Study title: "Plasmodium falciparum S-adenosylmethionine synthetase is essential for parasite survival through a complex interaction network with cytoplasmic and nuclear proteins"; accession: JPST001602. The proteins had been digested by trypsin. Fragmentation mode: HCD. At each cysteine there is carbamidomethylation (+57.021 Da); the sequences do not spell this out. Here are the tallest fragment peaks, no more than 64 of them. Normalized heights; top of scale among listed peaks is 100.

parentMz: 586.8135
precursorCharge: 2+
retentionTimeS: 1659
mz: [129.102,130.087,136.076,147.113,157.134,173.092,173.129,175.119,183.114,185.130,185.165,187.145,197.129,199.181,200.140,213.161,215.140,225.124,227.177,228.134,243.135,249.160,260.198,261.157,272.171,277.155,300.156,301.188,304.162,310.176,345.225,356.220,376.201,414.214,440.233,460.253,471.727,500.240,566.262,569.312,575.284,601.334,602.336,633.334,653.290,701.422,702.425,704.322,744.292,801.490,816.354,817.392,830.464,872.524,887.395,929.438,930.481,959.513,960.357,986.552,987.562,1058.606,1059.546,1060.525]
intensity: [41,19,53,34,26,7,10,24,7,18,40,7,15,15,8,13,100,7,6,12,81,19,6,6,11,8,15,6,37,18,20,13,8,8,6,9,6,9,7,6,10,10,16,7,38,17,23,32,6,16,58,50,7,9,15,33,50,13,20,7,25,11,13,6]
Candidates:
1) IEIIEDDGIR	secure, 99%
Formula: C50H85N13O19 | Calculated monoisotopic mass: 1171.6085 Da | Error: +3.4 ppm | Cleavages seen: 8 of 9 | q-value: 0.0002 | Precursor neutral mass: 1171.612 Da | Stretches of unproven order: G8-I9
Annotation: 175.119 (y1), 215.140 (a2), 225.124 (b2-18), 243.135 (b2), 345.225 (y3), 356.220 (b3), 460.253 (y4), 575.284 (y5), 704.322 (y6), 817.392 (y7), 930.481 (y8), 1059.546 (y9)
Probable co-eluting peptide: LADAVSVTLGPK [z=2] - 147.113 (y1), 185.130 (b2), 300.156 (b3), 301.188 (y3), 701.422 (y7), 986.552 (y10)